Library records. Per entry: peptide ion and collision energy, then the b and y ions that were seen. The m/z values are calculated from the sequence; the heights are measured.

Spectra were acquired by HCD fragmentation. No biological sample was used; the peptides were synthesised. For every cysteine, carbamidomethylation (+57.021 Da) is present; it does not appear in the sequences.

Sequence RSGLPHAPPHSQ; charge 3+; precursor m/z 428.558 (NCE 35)
147.0764: 79 y1
234.1084: 92 y2
244.1404: 3 b2
256.1530: 44 b5²⁺
283.1401: 12 y5²⁺
301.1619: 87 b3
324.6824: 327 b6²⁺
360.2010: 293 b7²⁺
371.1674: 92 y3
387.1881: 5 y7²⁺
408.7274: 171 b8²⁺
414.2459: 1000 b4
457.2538: 12 b9²⁺
468.2201: 114 y4
511.2987: 202 b5
565.2729: 233 y5
636.3100: 30 y6
648.3576: 75 b6
719.3947: 106 b7
816.4475: 4 b8

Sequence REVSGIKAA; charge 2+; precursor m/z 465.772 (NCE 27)
161.0921: 135 y2
286.1510: 7 b2
289.1870: 134 y3
385.2194: 11 b3
385.7296: 37 b7²⁺
421.2481: 588 b8²⁺
472.2514: 14 b4
529.2729: 94 b5
642.3569: 1000 b6
770.4519: 255 b7
774.4356: 9 y8

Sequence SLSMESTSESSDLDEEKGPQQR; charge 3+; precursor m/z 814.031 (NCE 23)
175.1190: 29 y1
201.1234: 427 b2
288.1554: 303 b3
419.1959: 29 b4
486.2489: 25 y8²⁺
528.2889: 21 y4
548.2385: 134 b5
585.3104: 120 y5
600.3044: 42 y10²⁺
635.2705: 43 b6
657.8179: 21 y11²⁺
701.3339: 93 y12²⁺
713.4053: 44 y6
736.3182: 39 b7
744.8499: 188 y13²⁺
809.3712: 248 y14²⁺
842.4479: 32 y7
852.8872: 458 y15²⁺
903.4110: 462 y16²⁺
946.9271: 986 y17²⁺
971.4905: 48 y8
1011.4484: 881 y18²⁺
1076.9686: 354 y19²⁺
1086.5175: 25 y9
1120.4846: 1000 y20²⁺
1199.6014: 37 y10

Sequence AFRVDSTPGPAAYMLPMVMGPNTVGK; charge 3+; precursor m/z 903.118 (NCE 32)
147.1128: 37 y1
204.1343: 151 y2
219.1128: 36 b2
303.2027: 66 y3
375.2139: 37 b3
404.2504: 47 y4
466.2352: 30 b9²⁺
474.2823: 21 b4
514.7616: 121 b10²⁺
518.2933: 16 y5
550.2802: 408 b11²⁺
565.7885: 180 y11²⁺
585.7988: 562 b12²⁺
589.3093: 148 b5
615.3461: 249 y6
622.3305: 51 y12²⁺
667.3304: 260 b13²⁺
672.3675: 543 y7
676.3413: 68 b6
732.8506: 62 b14²⁺
777.3890: 289 b7
789.3927: 25 b15²⁺
803.4080: 402 y8
902.4764: 246 y9
931.4632: 154 b9
1033.5168: 101 y10
1099.5531: 75 b11
1117.5364: 29 y22²⁺
1130.5697: 1000 y11
1170.5902: 315 b12
1243.6537: 107 y12
1333.6536: 139 b13
1374.6942: 48 y13
1464.6940: 112 b14
1537.7576: 29 y14
1577.7781: 145 b15

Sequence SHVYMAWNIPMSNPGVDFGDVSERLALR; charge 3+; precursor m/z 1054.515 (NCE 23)
175.1190: 113 y1
225.0982: 577 b2
324.1666: 666 b3
472.2878: 129 y8²⁺
487.2299: 280 b4
618.2704: 241 b5
631.8462: 91 y11²⁺
689.3076: 357 b6
815.9310: 88 y15²⁺
875.3868: 181 b7
916.4685: 43 y17²⁺
943.5684: 56 y8
989.4298: 121 b8
1030.5151: 1000 y19²⁺
1087.0571: 203 y20²⁺
1102.5139: 414 b9
1144.0786: 356 y21²⁺
1237.1183: 342 y22²⁺
1262.6852: 96 y11
1267.5594: 73 b23²⁺
1272.6368: 286 y23²⁺
1338.1571: 171 y24²⁺
1417.6392: 45 b12
1419.6887: 215 y25²⁺
1469.2229: 107 y26²⁺

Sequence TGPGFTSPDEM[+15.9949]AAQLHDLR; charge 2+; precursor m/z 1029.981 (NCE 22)
288.2030: 385 y2
403.2299: 69 y3
460.2191: 100 b5
540.2889: 192 y4
561.2667: 68 b6
648.2988: 93 b7
653.3729: 198 y5
800.3752: 91 y14²⁺
860.3785: 122 b9
873.9094: 73 y15²⁺
950.9465: 1000 y17²⁺
979.4573: 88 y18²⁺
1199.5837: 243 y10
1411.6635: 582 y12
1498.6954: 383 y13
1519.6733: 94 b15
1599.7432: 242 y14
1771.7592: 241 b17

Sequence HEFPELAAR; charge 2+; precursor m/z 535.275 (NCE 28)
175.1190: 56 y1
246.1561: 6 y2
267.1088: 727 b2
317.1932: 10 y3
328.6899: 41 y6²⁺
402.2242: 8 y7²⁺
414.1772: 194 b3
430.2773: 63 y4
559.3198: 20 y5
640.2725: 20 b5
656.3726: 644 y6
753.3566: 21 b6
803.4410: 1000 y7
824.3937: 17 b7
895.4308: 6 b8
932.4836: 460 y8

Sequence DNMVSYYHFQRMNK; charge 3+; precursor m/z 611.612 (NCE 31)
147.1128: 68 y1
230.0771: 607 b2
261.1557: 20 y2
361.1176: 119 b3
392.1962: 17 y3
480.7452: 174 y7²⁺
548.2973: 25 y4
562.2769: 177 y8²⁺
643.8086: 117 y9²⁺
676.3559: 89 y5
687.3246: 1000 y10²⁺
736.8588: 544 y11²⁺
802.3790: 330 y12²⁺
823.4243: 194 y6
960.4832: 146 y7
1123.5465: 78 y8

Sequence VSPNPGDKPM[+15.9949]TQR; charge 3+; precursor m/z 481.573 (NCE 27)
175.1190: 12 y1
187.1077: 81 b2
324.6603: 13 y5²⁺
388.7078: 11 y6²⁺
398.2034: 37 b4
446.2213: 10 y7²⁺
474.7320: 45 y8²⁺
523.2584: 1000 y9²⁺
580.2798: 167 y10²⁺
628.8062: 328 y11²⁺
648.3134: 49 y5
672.3223: 77 y12²⁺
776.4083: 13 y6
1045.5095: 18 y9

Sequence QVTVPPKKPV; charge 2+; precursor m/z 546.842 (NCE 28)
215.1390: 423 y2
228.1343: 206 b2
329.1819: 90 b3
333.2209: 153 y6²⁺
665.4344: 1000 y6
865.5505: 181 y8

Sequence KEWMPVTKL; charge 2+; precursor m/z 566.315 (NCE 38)
132.1019: 64 y1
258.1448: 261 b2
260.1969: 637 y2
288.1360: 90 b4²⁺
361.2445: 552 y3
444.2242: 181 b3
460.3130: 65 y4
557.3657: 1000 y5
575.2646: 666 b4
672.3174: 85 b5
688.4062: 172 y6
771.3858: 250 b6
872.4335: 127 b7
874.4855: 124 y7
1000.5284: 18 b8
1003.5281: 112 y8

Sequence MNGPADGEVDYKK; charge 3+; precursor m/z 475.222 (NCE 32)
147.1128: 413 y1
219.6392: 51 y3²⁺
246.0907: 167 b2
275.2078: 378 y2
277.1526: 37 y4²⁺
303.1122: 69 b3
326.6869: 145 y5²⁺
419.7189: 172 y7²⁺
438.2711: 686 y3
471.2020: 60 b5
477.2324: 85 y8²⁺
512.7509: 78 y9²⁺
553.2980: 763 y4
561.2773: 1000 y10²⁺
589.7880: 524 y11²⁺
643.2504: 33 b7
646.8095: 66 y12²⁺
652.3665: 596 y5
781.4091: 139 y6
838.4305: 805 y7
953.4575: 767 y8
1024.4945: 491 y9
1121.5474: 66 y10